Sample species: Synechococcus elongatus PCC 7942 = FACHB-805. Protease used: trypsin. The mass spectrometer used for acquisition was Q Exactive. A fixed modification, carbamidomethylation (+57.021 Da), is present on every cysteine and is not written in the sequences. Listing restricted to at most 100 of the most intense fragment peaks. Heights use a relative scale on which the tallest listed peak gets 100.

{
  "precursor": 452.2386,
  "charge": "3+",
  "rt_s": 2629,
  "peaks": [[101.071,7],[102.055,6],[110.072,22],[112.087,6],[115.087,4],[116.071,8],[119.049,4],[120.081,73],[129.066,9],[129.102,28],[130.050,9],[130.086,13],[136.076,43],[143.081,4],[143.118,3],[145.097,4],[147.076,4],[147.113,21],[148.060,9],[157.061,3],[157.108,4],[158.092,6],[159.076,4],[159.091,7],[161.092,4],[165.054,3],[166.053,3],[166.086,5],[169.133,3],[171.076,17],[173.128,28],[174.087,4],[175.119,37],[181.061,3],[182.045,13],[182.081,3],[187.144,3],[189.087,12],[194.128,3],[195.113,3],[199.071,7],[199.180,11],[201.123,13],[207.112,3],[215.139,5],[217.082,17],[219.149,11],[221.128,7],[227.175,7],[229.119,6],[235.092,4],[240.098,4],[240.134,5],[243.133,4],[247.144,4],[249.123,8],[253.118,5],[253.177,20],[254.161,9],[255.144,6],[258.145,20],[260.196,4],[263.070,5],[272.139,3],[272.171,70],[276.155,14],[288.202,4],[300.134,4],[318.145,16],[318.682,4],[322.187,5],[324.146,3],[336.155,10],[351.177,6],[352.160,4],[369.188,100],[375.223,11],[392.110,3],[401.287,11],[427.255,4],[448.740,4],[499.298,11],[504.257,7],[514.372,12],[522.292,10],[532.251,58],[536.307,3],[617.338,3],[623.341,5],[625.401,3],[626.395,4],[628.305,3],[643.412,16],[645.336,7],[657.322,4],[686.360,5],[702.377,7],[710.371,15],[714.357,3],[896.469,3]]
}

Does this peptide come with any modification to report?
No, none to report.

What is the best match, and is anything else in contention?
{"RPDYISTFVEK": "near certain, 99%"}

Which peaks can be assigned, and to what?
{"369.188": "b3", "120.081": "immonium F", "532.251": "b4", "136.076": "immonium Y", "129.102": "y1-H2O", "147.113": "y1", "258.145": "y2-H2O", "318.145": "int STF-H2O", "710.371": "y6", "276.155": "y2", "130.086": "y1-NH3", "375.223": "y3", "522.292": "y4", "336.155": "int STF", "254.161": "b2", "645.336": "b5", "504.257": "a4", "112.087": "immonium R-NH3", "102.055": "immonium E", "351.177": "b3-H2O", "623.341": "y5", "352.160": "b3-NH3", "628.305": "b5-NH3", "617.338": "a5", "714.357": "b6-H2O"}

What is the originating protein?
Superoxide dismutase [Fe] (sodB, P18655), residues 175 to 185; number of other genes with the same peptide: 1.